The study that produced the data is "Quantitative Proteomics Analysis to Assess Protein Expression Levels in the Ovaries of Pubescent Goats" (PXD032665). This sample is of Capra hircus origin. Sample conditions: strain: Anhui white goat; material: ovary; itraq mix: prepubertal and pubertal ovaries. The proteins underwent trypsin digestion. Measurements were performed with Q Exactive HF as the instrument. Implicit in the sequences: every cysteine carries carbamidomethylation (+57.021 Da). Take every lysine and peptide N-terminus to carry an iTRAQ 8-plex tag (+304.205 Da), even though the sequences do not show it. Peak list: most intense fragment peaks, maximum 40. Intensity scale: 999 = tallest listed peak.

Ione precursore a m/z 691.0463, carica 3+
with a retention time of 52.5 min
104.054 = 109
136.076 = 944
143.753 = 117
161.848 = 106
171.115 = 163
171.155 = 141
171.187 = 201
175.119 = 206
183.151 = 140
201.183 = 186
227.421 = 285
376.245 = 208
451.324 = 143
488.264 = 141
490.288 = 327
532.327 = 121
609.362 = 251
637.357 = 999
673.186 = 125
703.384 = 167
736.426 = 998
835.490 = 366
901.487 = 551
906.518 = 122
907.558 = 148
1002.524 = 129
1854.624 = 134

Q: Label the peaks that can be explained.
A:
- 175.12: y1
- 532.33: y4
- 703.38: y6
- 901.49: y8
- 1002.52: y9
- 376.25: b1
- 490.29: b3
- 637.36: b4
- 736.43: b5
- 835.49: b6
- 906.52: b7
- 609.36: a4
- 136.08: imm(Y)

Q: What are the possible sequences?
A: AGGFVVAYTPTGNPIFR (near certain, 99%)

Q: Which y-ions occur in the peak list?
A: y1, y4, y6, y8 and y9.

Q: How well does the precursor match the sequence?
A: theoretical_mz=691.0474; error=-1.7 ppm.